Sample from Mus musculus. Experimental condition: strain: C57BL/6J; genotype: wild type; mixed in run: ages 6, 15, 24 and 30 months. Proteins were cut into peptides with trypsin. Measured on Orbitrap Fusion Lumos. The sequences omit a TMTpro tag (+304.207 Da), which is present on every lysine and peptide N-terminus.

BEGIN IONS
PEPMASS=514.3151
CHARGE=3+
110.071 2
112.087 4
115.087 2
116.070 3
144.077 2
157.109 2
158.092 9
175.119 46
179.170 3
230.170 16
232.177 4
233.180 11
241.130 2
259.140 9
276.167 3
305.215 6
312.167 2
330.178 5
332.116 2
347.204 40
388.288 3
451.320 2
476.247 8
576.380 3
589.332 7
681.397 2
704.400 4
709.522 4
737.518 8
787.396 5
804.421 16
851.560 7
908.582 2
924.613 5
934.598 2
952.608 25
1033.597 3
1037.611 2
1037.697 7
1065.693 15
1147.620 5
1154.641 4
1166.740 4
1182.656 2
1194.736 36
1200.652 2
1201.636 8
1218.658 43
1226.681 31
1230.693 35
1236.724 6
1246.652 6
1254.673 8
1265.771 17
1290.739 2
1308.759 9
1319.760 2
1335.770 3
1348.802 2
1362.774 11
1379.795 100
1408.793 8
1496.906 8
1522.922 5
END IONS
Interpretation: KNTIEATR
Probability correct: 99%
Mods: only the fixed ones; Monoisotopic mass: 1539.9230 Da; Mass error: +0.3 ppm; Matched intensity: 45%; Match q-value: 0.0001; Order not fixed by the main ion series: none
Peak annotations: 175.119 y1+; 347.204 y3+; 1194.736 b5+; 952.608 b3+; 1265.771 b6+; 804.421 y7+; 1065.693 b4+; 158.092 y1-NH3+; 259.140 y2-NH3+; 476.247 y4+; 737.518 b1+; 851.560 b2+; 1037.697 a4+; 589.332 y5+; 305.215 whole tag; 330.178 y3-NH3+; 924.613 a3+; 787.396 y7-NH3+; 709.522 a1+; 112.087 immonium R-NH3; 1166.740 a5+; 276.167 y2+; 934.598 b3-H2O+; 157.109 y1-H2O+; 1348.802 b7-H2O+